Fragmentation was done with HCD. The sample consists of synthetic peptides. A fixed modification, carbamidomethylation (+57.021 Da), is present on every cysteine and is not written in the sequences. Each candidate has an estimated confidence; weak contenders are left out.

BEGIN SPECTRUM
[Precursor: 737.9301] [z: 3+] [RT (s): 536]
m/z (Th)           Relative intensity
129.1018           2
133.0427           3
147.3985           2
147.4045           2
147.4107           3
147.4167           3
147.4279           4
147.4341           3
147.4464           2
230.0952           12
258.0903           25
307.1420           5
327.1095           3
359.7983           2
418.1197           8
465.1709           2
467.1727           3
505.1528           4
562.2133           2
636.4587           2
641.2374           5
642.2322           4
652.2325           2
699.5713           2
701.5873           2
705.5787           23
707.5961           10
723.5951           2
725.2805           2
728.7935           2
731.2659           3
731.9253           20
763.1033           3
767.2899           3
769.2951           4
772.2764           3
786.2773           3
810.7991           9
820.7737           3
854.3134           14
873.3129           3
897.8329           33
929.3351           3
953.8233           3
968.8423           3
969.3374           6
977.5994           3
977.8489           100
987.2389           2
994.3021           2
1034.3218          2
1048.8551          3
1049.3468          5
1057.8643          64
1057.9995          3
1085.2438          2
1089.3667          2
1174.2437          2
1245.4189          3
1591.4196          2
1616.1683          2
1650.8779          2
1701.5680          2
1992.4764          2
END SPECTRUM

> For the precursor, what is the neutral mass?
The expression (m/z − 1.00728) × 3 evaluates to 2210.768 Da.

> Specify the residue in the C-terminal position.
Lysine [K].

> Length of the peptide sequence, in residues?
19 residues long.

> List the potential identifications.
- PCCSSSGRGSSCCQSSCCK [99%]

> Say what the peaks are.
129.1018 y1-H2O | 133.0427 imm C(cam) | 230.0952 a2 | 258.0903 b2 | 307.1420 y2 | 418.1197 b3 | 465.1709 y7(2+) | 467.1727 y3 | 505.1528 b4 | 562.2133 b11(2+) | 641.2374 y5 | 642.2322 b12(2+) | 652.2325 y17(3+) | 705.5787 y18(3+) | 731.9253 precursor-H2O(3+) | 767.2899 y13(2+) | 769.2951 y6 | 786.2773 b14(2+) | 810.7991 y14(2+) | 820.7737 b15-H2O(2+) | 854.3134 y15(2+) | 873.3129 b16(2+) | 897.8329 y16(2+) | 929.3351 y7 | 968.8423 y17-H2O(2+) | 969.3374 y17-NH3(2+) | 977.8489 y17(2+) | 1048.8551 y18-H2O(2+) | 1049.3468 y18-NH3(2+) | 1057.8643 y18(2+) | 1089.3667 y8 | 1245.4189 y10-H2O